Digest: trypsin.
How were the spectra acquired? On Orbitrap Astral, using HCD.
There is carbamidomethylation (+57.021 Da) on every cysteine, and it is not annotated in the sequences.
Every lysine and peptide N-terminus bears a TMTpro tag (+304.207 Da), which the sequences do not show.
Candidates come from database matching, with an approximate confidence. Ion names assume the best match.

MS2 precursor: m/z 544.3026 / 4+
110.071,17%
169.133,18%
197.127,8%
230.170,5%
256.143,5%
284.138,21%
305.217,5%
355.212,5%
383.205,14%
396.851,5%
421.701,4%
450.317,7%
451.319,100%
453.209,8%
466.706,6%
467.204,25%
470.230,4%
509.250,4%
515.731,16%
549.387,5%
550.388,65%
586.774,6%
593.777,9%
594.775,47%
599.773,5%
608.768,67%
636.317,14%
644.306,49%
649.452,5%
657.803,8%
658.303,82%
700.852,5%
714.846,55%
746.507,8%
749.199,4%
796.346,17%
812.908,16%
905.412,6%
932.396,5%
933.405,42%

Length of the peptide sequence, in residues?
Its length is 13 residues.

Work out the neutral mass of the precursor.
Take the m/z, subtract 1.00728, multiply what remains by 4, and you get 2173.181 Da.

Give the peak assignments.
451.319 y1, 550.388 y2, 649.452 y3, 746.507 y4, 636.317 b3, 796.346 b4, 933.405 b5, 467.204 b5 2+, 515.731 b6 2+, 608.768 b7 2+, 658.303 b8 2+, 714.846 b9 2+, 812.908 b11 2+, 599.773 b7-H2O 2+, 905.412 a5, 169.133 internal PV-CO, 197.127 internal PV, 256.143 internal PW-CO, 284.138 internal PW, 383.205 internal PWV, 110.071 H immonium

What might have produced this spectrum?
TDDCHPWVLPVVK (0.99)